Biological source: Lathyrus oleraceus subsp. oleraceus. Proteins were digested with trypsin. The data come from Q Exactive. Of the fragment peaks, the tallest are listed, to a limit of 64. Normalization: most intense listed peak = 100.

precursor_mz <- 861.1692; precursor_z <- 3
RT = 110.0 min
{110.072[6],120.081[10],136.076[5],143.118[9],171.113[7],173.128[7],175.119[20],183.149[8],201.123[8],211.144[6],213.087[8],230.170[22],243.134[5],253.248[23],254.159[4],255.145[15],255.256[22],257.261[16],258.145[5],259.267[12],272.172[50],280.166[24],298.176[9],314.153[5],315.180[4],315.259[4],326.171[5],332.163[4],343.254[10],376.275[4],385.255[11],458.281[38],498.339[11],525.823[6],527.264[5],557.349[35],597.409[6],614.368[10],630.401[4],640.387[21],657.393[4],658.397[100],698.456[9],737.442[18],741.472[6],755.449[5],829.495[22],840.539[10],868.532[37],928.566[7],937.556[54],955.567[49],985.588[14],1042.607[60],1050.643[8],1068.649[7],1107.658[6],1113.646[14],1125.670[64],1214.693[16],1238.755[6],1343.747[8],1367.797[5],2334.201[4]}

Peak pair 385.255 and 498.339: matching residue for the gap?
Peak-to-peak difference 113.084; matches leucine or isoleucine (L/I), residue mass 113.084.

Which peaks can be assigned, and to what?
175.119 is y1 +R | 272.172 is y2 +P | 385.255 is y3 +I | 498.339 is y4 +L | 597.409 is y5 +V | 698.456 is y6 +T | 829.495 is y7 +M | 928.566 is y8 +V | 985.588 is y9 +G | 1042.607 is y10 +G | 1113.646 is y11 +A | 1214.693 is y12 +T | 343.254 is b1 +[+229.1629]-L | 458.281 is b2 +D | 557.349 is b3 +V | 658.397 is b4 +T | 755.449 is b5 +P | 868.532 is b6 +L | 955.567 is b7 +S | 1068.649 is b8 +L | 1125.670 is b9 +G | 1238.755 is b10 +L | 1367.797 is b11 +E | 254.159 is y2-18 | 255.145 is y2-17 | 640.387 is b4-18 | 737.442 is b5-18 | 937.556 is b7-18 | 1050.643 is b8-18 | 1107.658 is b9-18 | 315.259 is a1 | 630.401 is a4 | 840.539 is a6 | 143.118 is LG-28 internal | 171.113 is LG internal | 173.128 is VT-28 internal | 183.149 is PL-28 internal | 201.123 is VT internal | 211.144 is PL internal | 243.134 is LE internal | 258.145 is SLG internal | 280.166 is VTP-18 internal | 298.176 is VTP internal | 314.153 is VMT-18 internal | 332.163 is VMT internal | 230.170 is tag ion

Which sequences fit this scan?
1. [+229.1629]-LDVTPLSLGLETAGGVMTVLIPR (prob. 0.99)

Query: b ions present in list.
b1, b2, b3, b4, b5, b6, b7, b8, b9, b10 and b11.